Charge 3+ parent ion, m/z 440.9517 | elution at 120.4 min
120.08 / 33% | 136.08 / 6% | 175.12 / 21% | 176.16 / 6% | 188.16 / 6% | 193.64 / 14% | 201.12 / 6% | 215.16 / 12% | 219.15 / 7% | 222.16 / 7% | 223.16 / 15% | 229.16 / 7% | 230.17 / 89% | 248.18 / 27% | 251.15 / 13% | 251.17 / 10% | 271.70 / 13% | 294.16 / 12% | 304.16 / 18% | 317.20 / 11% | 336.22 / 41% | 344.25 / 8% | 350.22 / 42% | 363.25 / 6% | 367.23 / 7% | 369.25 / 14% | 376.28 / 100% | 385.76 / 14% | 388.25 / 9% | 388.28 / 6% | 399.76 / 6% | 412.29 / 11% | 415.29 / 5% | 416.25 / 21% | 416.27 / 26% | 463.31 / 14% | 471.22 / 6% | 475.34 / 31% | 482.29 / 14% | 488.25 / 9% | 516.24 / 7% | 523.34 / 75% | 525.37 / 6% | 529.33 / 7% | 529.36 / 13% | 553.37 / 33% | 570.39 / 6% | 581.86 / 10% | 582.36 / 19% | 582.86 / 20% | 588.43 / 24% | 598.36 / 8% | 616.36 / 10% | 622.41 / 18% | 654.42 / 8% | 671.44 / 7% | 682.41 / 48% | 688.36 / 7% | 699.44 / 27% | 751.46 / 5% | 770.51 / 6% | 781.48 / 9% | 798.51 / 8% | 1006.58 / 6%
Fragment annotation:
376.28  y1 +K[TMT6plex]
523.34  y2 +F
622.41  y3 +V
751.46  y4 +E
193.64  b1^2 +[TMT6plex]-R
229.16  b2^2 +A
570.39  b3 +L
699.44  b4 +E
350.22  b4^2
798.51  b5 +V
399.76  b5^2
367.23  y4-H2O^2
553.37  b3-NH3
682.41  b4-NH3
781.48  b5-NH3
671.44  a4
770.51  a5
120.08  imm(F)
230.17  whole tag
Assignment: [TMT6plex]-RALEVFK[TMT6plex]
Assignment confidence: 0.99
Calculated monoisotopic mass: 1319.8331 Da; Error: +0.1 ppm; Source protein: Proline-serine-threonine phosphatase-interacting protein 2 (PSTPIP2, Q9H939); Residues: 75-81; Species: Homo sapiens; Residues whose order the peaks leave open: none

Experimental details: The sample under study is from Homo sapiens. The sample: material: lung tissue; clinical group: never-smoker lung adenocarcinoma without EGFR or ALK alteration; extract: tryptic peptides, high-pH reversed-phase fraction, global proteome; fraction: 20. Cleavage enzyme: trypsin. Measured on Q Exactive (HCD).